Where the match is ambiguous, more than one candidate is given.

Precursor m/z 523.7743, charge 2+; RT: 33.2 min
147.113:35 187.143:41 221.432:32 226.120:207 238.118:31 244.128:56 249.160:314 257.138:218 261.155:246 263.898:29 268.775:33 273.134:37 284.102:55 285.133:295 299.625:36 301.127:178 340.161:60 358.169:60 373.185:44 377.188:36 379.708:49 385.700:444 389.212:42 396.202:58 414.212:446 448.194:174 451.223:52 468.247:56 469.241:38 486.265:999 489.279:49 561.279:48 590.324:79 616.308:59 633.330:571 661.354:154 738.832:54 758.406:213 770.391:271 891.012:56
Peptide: IYHFPQNK - 0.99
Elemental formula: C50H71N13O12; Backbone bonds with an ion: 6 of 7; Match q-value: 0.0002; Source protein: SUPPRESSOR-OF-WHITE-APRICOT/SURP RNA-binding domain containing protein 1 (SWAP1, O49570); Position in protein: 365-372; Taxon: Arabidopsis thaliana
Peak labels:
147.113	y1
261.155	y2
389.212	y3
486.265	y4
633.330	y5
770.391	y6
385.700	y6^2+
414.212	b3
561.279	b4
244.128	y2-17
469.241	y4-17
616.308	y5-17
377.188	y6-17^2+
396.202	b3-18
249.160	a2
257.138	HF-28 internal
273.134	YH-28 internal
285.133	HF internal
301.127	YH internal
340.161	PQN internal
373.185	FPQ internal
448.194	YHF internal

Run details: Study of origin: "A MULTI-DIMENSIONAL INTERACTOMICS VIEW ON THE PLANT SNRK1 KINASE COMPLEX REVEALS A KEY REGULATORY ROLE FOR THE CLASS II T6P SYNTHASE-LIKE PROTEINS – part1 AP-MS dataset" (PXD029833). Sample from Arabidopsis thaliana. enzyme=trypsin.